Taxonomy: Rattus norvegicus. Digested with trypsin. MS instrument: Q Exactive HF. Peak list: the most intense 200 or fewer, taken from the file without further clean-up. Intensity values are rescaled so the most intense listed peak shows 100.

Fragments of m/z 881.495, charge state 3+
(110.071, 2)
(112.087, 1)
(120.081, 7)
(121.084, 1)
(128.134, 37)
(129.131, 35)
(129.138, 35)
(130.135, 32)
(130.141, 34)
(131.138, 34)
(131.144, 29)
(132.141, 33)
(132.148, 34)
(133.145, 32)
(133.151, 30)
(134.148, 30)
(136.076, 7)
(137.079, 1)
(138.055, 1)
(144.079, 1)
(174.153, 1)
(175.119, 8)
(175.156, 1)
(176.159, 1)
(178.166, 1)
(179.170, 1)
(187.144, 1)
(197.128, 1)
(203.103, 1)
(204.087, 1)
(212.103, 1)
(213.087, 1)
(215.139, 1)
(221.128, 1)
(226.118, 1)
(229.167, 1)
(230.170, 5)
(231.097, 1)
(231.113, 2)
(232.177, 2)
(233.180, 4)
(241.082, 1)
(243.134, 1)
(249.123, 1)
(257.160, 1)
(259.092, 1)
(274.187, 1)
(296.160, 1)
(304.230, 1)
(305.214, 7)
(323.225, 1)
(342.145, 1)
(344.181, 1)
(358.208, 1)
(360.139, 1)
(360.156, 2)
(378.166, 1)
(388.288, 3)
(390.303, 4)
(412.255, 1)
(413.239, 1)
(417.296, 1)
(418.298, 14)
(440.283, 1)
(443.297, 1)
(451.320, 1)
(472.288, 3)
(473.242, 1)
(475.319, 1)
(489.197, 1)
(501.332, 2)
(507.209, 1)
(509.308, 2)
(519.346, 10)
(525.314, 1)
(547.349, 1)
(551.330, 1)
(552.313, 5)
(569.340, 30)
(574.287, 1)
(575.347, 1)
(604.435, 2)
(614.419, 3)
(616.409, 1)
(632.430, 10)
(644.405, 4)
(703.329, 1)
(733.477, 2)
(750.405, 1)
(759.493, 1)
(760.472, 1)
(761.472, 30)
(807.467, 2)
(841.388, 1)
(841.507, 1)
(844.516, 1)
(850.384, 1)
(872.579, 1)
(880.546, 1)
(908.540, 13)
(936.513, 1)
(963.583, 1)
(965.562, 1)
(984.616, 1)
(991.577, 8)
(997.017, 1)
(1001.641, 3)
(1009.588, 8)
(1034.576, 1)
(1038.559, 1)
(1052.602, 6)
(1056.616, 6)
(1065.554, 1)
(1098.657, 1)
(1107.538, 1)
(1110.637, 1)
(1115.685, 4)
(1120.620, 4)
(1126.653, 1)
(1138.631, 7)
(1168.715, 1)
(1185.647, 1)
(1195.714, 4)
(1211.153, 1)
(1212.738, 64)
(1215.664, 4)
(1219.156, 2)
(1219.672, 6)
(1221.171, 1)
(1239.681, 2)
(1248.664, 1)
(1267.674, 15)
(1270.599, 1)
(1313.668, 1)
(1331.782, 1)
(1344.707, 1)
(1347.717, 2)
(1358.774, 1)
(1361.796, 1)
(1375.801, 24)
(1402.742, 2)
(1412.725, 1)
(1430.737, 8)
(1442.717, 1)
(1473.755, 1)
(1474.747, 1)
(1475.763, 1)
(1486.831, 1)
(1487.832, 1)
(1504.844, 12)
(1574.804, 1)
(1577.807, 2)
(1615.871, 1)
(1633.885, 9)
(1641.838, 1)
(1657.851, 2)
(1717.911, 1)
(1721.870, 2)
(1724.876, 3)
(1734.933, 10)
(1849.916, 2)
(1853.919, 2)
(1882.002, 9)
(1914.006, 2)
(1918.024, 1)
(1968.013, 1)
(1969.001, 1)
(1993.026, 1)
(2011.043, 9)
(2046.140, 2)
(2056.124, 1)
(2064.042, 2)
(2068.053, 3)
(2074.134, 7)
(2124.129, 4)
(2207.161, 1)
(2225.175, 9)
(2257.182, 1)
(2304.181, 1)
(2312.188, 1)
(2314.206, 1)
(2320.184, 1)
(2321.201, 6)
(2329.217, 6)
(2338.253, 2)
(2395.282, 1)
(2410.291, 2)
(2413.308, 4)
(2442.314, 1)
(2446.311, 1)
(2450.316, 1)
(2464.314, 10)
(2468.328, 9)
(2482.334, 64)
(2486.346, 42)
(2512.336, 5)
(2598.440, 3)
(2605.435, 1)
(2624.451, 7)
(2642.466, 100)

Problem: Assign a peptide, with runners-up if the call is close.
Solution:
1) (+304.21)-LTIEFTEEYPNK(+304.21)PPTVR 0.99

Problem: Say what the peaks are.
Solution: imm R-NH3 112.087, imm F 120.081, imm F 13C 121.084, tag reporter 128.134, tag reporter 129.131, tag reporter 129.138, tag reporter 130.135, tag reporter 130.141, tag reporter 131.138, tag reporter 131.144, tag reporter 132.141, tag reporter 132.148, tag reporter 133.145, tag reporter 133.151, tag reporter 134.148, imm Y 136.076, imm Y 13C 137.079, y1 175.119, int TI-CO 187.144, int TI-H2O 197.128, int TE-CO 203.103, int PN 212.103, int TE-H2O 213.087, int TI 215.139, int FT-CO 221.128, int TE 231.097, int FT-H2O 231.113, int EE-H2O 241.082, int IE 243.134, int FT 249.123, y2-NH3 257.160, int EE 259.092, y2 274.187, int PPT 296.160, whole tag 305.214, int TIE 344.181, y3-NH3 358.208, int TEE 360.139, int EFT-H2O 360.156, int EFT 378.166, a1 390.303, b1 418.298, y4 472.288, int EFTE 507.209, b2 519.346, int NK(+304.21) 547.349, y5-H2O 551.330, y5-NH3 552.313, y5 569.340, a3 604.435, b3-H2O 614.419, b3 632.430, int PNK(+304.21) 644.405, a4 733.477, b4 761.472, int YPNK(+304.21) 807.467, a5 880.546, b5 908.540, y6-NH3 984.616, b6-H2O 991.577, y14-H2O 2+ 997.017, y6 1001.641, b6 1009.588, y7-NH3 1098.657, a7 1110.637, y7 1115.685, b7-H2O 1120.620, b7 1138.631, y8-NH3 1195.714, y8 1212.738, a8 1239.681, b8 1267.674, y9-NH3 1358.774, y9 1375.801, a9 1402.742, b9-H2O 1412.725, b9 1430.737, y10-H2O 1486.831, y10-H2O 13C 1487.832, y10 1504.844, y11-H2O 1615.871, y11 1633.885, b11 1641.838, y12-NH3 1717.911, y12 1734.933, y13 1882.002, y14-H2O 1993.026, y14 2011.043, a12 2046.140, b12-H2O 2056.124, b12 2074.134, y15 2124.129, y16-H2O 2207.161, y16 2225.175, prec 2642.466

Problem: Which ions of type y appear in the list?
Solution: y1, y2, y4, y5, y6, y7, y8, y9, y10, y11, y12, y13, y14, y15 and y16.

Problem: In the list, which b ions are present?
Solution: b1, b2, b3, b4, b5, b6, b7, b8, b9, b11 and b12.

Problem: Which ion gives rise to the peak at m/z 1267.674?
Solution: m/z 1267.674: b8, the first 8 residues (LTIEFTEE), charge 1+.

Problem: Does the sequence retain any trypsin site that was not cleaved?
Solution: Missed cleavages: none.